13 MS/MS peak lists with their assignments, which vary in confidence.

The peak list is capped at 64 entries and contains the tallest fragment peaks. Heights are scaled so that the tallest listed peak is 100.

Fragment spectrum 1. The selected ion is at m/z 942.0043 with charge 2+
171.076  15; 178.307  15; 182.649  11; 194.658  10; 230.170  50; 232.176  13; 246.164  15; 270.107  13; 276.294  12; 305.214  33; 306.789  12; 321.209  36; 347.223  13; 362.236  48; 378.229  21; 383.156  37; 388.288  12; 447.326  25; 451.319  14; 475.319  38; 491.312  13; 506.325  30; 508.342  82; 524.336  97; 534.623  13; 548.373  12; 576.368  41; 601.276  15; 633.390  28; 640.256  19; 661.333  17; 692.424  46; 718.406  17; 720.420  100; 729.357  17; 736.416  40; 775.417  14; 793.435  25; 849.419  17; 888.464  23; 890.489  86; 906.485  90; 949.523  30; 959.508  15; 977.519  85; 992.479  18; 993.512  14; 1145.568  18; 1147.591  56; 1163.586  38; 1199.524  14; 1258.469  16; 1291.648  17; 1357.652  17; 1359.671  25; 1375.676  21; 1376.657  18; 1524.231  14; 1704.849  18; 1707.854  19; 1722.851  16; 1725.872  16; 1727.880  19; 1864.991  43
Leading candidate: (tmtpro)-GLTGSP(ox)GSP(ox)GP(ox)DGK(tmtpro) (likely, 75%)
Fragment ions:
720.420 b5
906.485 y6
890.489 b7
977.519 b8
508.342 y2
1147.591 b10
362.236 b1
692.424 a5
576.368 b3
736.416 y4
475.319 b2
1163.586 y9
305.214 tag ion
949.523 a8
633.390 b4
793.435 y5
447.326 a2
1375.676 b12
1145.568 y9-H2O
718.406 y4-H2O
1357.652 b12-H2O
171.076 int. P(ox)G
959.508 b8-H2O
993.512 y7
451.319 y1
491.312 y2-NH3
548.373 a3

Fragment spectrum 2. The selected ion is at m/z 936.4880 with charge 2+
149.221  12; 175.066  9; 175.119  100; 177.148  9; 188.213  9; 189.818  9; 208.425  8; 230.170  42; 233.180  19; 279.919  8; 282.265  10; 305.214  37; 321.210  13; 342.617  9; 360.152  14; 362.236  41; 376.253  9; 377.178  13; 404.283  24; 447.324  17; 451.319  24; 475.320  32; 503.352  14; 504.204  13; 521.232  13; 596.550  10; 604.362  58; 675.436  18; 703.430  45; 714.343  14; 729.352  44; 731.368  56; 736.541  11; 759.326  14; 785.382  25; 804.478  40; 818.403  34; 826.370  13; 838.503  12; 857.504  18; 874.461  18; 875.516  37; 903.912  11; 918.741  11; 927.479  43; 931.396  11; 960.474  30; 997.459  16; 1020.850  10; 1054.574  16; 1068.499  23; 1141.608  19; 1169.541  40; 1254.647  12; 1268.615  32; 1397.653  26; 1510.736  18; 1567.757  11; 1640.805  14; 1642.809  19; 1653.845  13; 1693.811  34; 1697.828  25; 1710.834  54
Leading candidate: no reliable match

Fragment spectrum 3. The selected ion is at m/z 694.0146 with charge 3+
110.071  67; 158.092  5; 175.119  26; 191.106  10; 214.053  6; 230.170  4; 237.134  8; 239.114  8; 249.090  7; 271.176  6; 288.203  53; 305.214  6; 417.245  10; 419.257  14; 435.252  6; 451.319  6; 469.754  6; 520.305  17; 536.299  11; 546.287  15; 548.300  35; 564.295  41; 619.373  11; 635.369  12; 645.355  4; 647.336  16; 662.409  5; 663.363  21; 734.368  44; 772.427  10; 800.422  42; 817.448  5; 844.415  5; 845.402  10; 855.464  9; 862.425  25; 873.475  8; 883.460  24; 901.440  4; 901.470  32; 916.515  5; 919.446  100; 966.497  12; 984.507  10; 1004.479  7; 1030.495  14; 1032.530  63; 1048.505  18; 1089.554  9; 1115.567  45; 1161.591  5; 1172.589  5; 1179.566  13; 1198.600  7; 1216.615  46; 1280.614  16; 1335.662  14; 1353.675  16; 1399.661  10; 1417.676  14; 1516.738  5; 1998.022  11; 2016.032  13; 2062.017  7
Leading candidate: no peptide assigned

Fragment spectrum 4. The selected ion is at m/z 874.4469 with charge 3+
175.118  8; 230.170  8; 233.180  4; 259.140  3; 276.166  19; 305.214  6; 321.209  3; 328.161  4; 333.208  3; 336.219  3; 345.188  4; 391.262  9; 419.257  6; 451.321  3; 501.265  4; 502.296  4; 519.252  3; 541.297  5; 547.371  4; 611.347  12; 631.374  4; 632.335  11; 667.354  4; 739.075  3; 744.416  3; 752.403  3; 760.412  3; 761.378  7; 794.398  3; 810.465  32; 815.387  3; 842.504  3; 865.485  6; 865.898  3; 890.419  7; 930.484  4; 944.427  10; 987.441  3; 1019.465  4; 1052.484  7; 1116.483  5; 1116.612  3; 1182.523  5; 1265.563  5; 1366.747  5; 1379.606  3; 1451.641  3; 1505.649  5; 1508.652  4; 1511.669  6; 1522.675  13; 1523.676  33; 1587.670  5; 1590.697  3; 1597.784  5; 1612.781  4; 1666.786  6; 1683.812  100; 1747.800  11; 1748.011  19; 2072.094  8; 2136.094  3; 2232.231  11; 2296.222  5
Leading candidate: (tmtpro)-M(ox)RRALEYTIYNQ(deam)ELNETR (likely, 65%)
Fragment ions:
276.166 y2
632.335 y5
175.118 y1
761.378 y6
890.419 y7
305.214 tag ion
519.252 y4
987.441 y8-NH3
259.140 y2-NH3

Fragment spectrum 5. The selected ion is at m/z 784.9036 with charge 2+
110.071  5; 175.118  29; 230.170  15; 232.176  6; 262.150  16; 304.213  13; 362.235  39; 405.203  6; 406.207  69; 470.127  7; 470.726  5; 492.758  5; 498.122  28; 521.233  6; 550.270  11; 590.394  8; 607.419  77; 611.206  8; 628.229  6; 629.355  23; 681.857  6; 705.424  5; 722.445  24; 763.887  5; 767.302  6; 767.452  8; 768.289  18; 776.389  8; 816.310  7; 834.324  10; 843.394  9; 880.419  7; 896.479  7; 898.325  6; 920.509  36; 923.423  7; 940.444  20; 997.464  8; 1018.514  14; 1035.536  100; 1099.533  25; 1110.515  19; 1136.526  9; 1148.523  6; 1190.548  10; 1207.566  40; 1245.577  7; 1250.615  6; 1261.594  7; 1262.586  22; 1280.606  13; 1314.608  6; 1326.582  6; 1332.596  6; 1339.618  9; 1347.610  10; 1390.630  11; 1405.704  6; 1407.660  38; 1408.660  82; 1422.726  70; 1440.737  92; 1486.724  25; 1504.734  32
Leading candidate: (tmtpro)-GPP(ox)GPP(ox)GPQGESR (likely, 75%)
Fragment ions:
1207.566 y12
362.235 b1
175.118 y1
629.355 b4
940.444 y9
1110.515 y11
262.150 y2
1190.548 y12-NH3
843.394 y8
776.389 parent-NH3++
997.464 y10
896.479 b7
923.423 y9-NH3
470.726 y9++

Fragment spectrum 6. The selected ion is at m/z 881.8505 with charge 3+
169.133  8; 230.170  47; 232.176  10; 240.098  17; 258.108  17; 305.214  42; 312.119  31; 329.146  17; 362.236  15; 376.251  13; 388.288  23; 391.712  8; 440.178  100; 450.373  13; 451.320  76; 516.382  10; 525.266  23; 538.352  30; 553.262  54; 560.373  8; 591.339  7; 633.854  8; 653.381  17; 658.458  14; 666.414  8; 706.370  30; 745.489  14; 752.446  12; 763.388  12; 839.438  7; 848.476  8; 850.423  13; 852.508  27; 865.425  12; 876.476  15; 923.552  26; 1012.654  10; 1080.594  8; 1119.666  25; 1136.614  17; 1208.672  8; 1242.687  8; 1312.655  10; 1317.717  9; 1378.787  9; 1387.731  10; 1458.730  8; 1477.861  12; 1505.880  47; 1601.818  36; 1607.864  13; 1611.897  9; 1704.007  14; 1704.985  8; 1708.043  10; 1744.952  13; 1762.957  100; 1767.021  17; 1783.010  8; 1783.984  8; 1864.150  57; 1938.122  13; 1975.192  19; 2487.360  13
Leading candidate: (tmtpro)-GAGTN(deam)GLPTK(tmtpro)GPTEVSDK(tmtpro) at M+1 (possible, 60%)
Fragment ions:
451.320 y1
305.214 tag ion
706.370 b5
1136.614 y8
1767.021 y11
653.381 y3
876.476 b7
362.236 b1
763.388 b6
752.446 y4
848.476 a7
591.339 b4

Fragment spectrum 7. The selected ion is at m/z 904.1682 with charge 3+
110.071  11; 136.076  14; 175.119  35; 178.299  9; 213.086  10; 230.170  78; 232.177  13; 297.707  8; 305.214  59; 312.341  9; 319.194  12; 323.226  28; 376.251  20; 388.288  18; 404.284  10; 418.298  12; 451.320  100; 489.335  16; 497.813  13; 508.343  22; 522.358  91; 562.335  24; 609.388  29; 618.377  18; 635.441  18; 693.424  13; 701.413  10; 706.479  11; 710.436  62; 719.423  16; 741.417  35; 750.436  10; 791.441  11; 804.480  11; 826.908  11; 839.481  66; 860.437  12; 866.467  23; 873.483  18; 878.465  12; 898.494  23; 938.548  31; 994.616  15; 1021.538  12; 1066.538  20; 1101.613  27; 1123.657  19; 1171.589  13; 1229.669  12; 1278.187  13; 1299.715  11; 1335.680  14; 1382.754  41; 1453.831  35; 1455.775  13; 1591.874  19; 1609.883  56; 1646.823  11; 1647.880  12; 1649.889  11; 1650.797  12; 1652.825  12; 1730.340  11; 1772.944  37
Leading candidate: (tmtpro)-GK(tmtpro)AEEW(ox)GVQYVETSAK(tmtpro) (likely, 75%)
Fragment ions:
451.320 y1
522.358 y2
839.481 y5
710.436 y4
305.214 tag ion
1609.883 b9
1382.754 b7
1772.944 b10
741.417 b8++
938.548 y6
609.388 y3
1101.613 y7
562.335 b5++
898.494 parent-NH3+++
1123.657 b5
1591.874 b9-H2O
994.616 b4
136.076 imm(Y)
497.813 b4++
1229.669 y8
878.465 b10-NH3++

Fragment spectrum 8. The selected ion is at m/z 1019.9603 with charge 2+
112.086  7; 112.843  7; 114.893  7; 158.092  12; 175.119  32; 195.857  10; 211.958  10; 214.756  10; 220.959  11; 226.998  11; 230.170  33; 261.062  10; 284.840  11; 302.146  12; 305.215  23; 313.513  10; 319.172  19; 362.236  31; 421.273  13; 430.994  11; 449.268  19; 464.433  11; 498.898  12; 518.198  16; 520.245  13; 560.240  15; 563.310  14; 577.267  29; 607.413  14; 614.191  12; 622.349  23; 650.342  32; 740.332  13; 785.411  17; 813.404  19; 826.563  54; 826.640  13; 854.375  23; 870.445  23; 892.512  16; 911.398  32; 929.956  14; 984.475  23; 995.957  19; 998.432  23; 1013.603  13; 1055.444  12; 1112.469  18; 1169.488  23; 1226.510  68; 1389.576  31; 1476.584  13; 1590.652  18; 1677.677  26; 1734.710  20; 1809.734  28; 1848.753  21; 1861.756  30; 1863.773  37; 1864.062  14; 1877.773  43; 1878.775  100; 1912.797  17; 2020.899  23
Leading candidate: (tmtpro)-GSGGSYGGGGSGGGYGGGSGSR (confident, 99%)
Elemental formula: C75[13C]7H124N26[15N]2O33 | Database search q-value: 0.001 | Taxon: Homo sapiens
Fragment ions:
1226.510 y16
175.119 y1
911.398 y11
650.342 b5
362.236 b1
1389.576 y17
577.267 y7
1677.677 y21
998.432 y12
305.215 tag ion
854.375 y10
622.349 a5
984.475 b9
1169.488 y15
319.172 y3
449.268 b2
813.404 b6
1112.469 y14
1590.652 y20
785.411 a6
560.240 y7-NH3
563.310 b4
421.273 a2
740.332 y8
520.245 y6
1055.444 y13
158.092 y1-NH3
302.146 y3-NH3
112.086 imm(R-NH3)

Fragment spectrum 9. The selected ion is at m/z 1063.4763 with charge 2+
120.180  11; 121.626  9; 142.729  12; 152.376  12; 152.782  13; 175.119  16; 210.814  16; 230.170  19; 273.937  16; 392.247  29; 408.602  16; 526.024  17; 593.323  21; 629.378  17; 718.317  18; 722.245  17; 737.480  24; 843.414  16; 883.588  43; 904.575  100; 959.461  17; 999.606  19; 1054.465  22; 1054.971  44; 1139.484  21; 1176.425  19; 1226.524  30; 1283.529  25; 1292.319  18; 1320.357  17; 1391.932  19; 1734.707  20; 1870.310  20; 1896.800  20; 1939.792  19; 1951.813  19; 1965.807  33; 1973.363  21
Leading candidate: (tmtpro)-SGGSSYGSGGGSYGSGGGGGGGR (probable, 90%)
Elemental formula: C78[13C]7H129N27[15N]2O35 | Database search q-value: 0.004 | Taxon: Homo sapiens
Fragment ions:
1054.971 parent-NH3++
1226.524 y16
392.247 b1
1283.529 y17
1054.465 parent-H2O++
593.323 b4
1139.484 y15
1734.707 y22
1951.813 b22
718.317 y10
843.414 b6
175.119 y1

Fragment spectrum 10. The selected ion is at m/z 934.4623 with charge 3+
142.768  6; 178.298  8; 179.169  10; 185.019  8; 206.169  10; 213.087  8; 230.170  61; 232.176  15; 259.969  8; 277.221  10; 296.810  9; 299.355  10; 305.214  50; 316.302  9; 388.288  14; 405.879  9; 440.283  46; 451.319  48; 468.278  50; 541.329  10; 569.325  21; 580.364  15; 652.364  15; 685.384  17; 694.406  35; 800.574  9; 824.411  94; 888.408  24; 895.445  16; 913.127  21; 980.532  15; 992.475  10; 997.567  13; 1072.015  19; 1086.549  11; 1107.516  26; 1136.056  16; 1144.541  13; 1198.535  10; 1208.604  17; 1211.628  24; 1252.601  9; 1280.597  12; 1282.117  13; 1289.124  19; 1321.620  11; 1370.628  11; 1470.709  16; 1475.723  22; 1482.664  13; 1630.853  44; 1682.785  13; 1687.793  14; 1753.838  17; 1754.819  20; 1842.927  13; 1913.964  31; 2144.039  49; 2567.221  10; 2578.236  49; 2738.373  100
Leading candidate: (tmtpro)-YTM(ox)GDAPDFDRSQW(kyn)LNEK(tmtpro) (probable, 85%)
Elemental formula: C110[13C]14H187N27[15N]4O40S | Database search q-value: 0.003
Fragment ions:
824.411 b5-CH4SO
468.278 b1
305.214 tag ion
451.319 y1
440.283 a1
1630.853 y10
694.406 y3
1913.964 y13
888.408 b5
569.325 b2
913.127 parent-CH4SO+++
895.445 b6-CH4SO
580.364 y2
980.532 y5-NH3
652.364 b3-CH4SO
997.567 y5
1842.927 y12
541.329 a2

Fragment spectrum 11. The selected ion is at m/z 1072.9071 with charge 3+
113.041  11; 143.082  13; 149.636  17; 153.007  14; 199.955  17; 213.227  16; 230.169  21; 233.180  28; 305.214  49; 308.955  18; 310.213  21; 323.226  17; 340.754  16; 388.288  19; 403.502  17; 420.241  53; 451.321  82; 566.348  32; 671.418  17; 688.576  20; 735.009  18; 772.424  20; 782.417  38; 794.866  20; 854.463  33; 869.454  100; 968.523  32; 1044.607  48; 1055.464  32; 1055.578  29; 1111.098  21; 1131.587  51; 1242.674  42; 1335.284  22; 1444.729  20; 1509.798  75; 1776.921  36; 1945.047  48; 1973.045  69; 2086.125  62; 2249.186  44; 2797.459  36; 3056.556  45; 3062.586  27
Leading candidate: (tmtpro)-DGVGRP(ox)GLP(ox)GPP(ox)GPP(ox)GPVIYVSSEDK(tmtpro) (unlikely, 35%)
Fragment ions:
869.454 y5
451.321 y1
1509.798 b13
1973.045 b18
2086.125 b19
420.241 b1
1131.587 y7
305.214 tag ion
1945.047 a18
2249.186 b20
1242.674 b10
782.417 y4
1776.921 b16
2797.459 y25
854.463 y13++
968.523 y6
566.348 y2
1055.578 b8-NH3
310.213 int. PVI
772.424 b5-NH3

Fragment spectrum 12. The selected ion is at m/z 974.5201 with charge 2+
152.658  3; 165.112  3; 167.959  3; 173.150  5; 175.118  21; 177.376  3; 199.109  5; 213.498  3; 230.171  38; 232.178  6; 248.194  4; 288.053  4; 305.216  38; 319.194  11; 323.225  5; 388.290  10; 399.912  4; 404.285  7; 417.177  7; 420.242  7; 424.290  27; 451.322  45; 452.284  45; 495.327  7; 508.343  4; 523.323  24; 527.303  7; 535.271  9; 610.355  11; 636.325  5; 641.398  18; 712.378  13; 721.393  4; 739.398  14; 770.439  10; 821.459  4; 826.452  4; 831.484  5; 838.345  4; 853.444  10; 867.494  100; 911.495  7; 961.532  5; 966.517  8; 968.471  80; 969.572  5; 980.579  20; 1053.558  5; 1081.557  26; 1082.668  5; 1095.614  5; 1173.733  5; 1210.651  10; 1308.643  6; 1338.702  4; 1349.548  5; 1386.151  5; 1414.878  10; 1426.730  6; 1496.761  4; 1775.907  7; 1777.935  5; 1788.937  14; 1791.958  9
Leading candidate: (tmtpro)-FASENDLPEW(kyn)K(tmtpro) (probable, 90%)
Elemental formula: C76[13C]14H136N16[15N]4O27 | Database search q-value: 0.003
Fragment ions:
867.494 y4
968.471 b6
451.322 y1
452.284 b1
305.216 tag ion
424.290 a1
1081.557 b7
523.323 b2
980.579 y5
641.398 y2
739.398 b4
610.355 b3
853.444 b5
770.439 y3
417.177 int. PEW(kyn)
495.327 a2
1053.558 a7
1095.614 y6
1338.702 y8
1496.761 y10
721.393 b4-H2O

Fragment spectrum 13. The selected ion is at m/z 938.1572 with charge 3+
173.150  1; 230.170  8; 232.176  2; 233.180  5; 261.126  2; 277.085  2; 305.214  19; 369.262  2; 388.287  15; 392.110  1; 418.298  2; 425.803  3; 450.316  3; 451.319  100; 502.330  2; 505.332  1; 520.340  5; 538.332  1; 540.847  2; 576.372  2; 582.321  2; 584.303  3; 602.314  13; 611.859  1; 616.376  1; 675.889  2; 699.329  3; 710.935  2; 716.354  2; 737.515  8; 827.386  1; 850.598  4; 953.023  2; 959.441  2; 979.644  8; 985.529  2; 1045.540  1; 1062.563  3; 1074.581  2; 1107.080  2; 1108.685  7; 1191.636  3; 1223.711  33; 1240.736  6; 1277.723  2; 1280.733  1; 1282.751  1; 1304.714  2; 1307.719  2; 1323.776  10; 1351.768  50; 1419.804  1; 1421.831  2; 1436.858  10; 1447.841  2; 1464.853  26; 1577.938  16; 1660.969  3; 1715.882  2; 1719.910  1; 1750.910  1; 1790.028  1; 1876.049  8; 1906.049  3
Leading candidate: [+304.2071]-K[+304.2071]LEEDQIIM[+15.9949]EDQNC[+47.9847]K[+304.2071] (possible, 40%)
Fragment ions:
451.319 y1
1351.768 b6
1223.711 b5
1464.853 b7
305.214 tag ion
1577.938 b8
602.314 y2
1436.858 a7
1323.776 a6
979.644 b3
737.515 b1
1108.685 b4
850.598 b2
584.303 y2-H2O
425.803 b2++
699.329 y3-NH3
1660.969 b9-CH4SO
959.441 y5
277.085 int. M[+15.9949]E
261.126 int. IM[+15.9949]
369.262 b1++
716.354 y3
827.386 y4-NH3
392.110 int. M[+15.9949]ED
1790.028 b10-CH4SO

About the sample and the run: The sample is from Mus musculus. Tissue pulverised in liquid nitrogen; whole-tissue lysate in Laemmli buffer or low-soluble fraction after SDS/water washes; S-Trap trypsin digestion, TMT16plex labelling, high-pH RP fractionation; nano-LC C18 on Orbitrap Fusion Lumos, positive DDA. The sample was digested using trypsin. Instrument used: Orbitrap Fusion Lumos.